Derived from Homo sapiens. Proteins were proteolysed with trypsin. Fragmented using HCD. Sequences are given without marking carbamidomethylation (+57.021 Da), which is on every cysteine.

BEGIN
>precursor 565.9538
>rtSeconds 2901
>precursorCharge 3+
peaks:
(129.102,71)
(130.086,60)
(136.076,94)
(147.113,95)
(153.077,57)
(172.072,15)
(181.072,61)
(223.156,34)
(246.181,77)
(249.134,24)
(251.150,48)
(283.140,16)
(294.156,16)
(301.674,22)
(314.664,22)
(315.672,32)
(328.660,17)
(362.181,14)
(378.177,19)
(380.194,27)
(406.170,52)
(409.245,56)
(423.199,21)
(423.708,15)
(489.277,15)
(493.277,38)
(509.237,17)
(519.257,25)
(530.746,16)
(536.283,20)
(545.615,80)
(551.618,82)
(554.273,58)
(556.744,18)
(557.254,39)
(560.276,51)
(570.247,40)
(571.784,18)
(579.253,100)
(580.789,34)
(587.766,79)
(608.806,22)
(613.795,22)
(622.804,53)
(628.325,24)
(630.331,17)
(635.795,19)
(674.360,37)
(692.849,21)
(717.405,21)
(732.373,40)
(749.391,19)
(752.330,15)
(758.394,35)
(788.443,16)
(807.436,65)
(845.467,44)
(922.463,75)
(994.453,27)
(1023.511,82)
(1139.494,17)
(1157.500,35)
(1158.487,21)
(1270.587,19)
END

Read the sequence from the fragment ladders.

The precursor sits at m/z 565.9538 with charge 3+, so the neutral mass is 1694.840 Da.

y series, read from the C-terminus, starting from water plus a proton (19.018):
y1 147.113: +128.095 = K
y2 246.181: +99.068 = V
y3 409.245: +163.064 = Y
y ion 807.436: +398.191 = a stretch that the mass alone does not identify
y ion 922.463: +115.027 = D
y ion 1023.511: +101.048 = T
Whole peptide (MH+) minus the last y ion: 672.34 = a stretch that the mass alone does not identify

b series, read from the N-terminus, beginning at a proton (1.007):
b1 181.072: +180.065 = H with the terminal +43.01
b2 294.156: +113.084 = L/I
b3 423.199: +129.043 = E
b4 536.283: +113.084 = L/I

The complement of y 1023.511 lies 137.06 from b 536.283: H

These steps get as far as [Carbamyl]-HLELHTD<gap 398.191>YVK, leaving the gaps open. Leu and Ile weigh the same, so both are written L.

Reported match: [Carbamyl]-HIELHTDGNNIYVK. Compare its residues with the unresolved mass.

- GNNI: calculated 398.191, observed 398.191
The whole peptide comes to 1694.838 Da, against 1694.840 measured.

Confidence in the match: very high
Ions assigned: y1 +K at 147.113 | y2 +V at 246.181 | y3 +Y at 409.245 | y7 at 807.436 | y8 +D at 922.463 | y9 +T at 1023.511 | y10²⁺ +H at 580.789 | y13²⁺ +IEL at 758.394 | b1 +[Carbamyl]-H at 181.072 | b2 +I at 294.156 | b3 +E at 423.199 | b4 +L at 536.283 | b9²⁺ at 530.746 | b10²⁺ +N at 587.766 | y1-H2O at 129.102 | y1-NH3 at 130.086 | y10-H2O²⁺ at 571.784 | y11-H2O²⁺ at 628.325 | y12-H2O²⁺ at 692.849 | y13-H2O²⁺ at 749.391 | b10-NH3 at 1157.500 | b10-NH3²⁺ at 579.253 | b11-NH3 at 1270.587 | b11-NH3²⁺ at 635.795 | a1 at 153.077 | p-NH3³⁺ at 560.276 | GN internal at 172.072 | LH-CO internal at 223.156 | LH internal at 251.150 | ELH-H2O internal at 362.181 | ELH internal at 380.194 | IELH internal at 493.277 | immonium Y at 136.076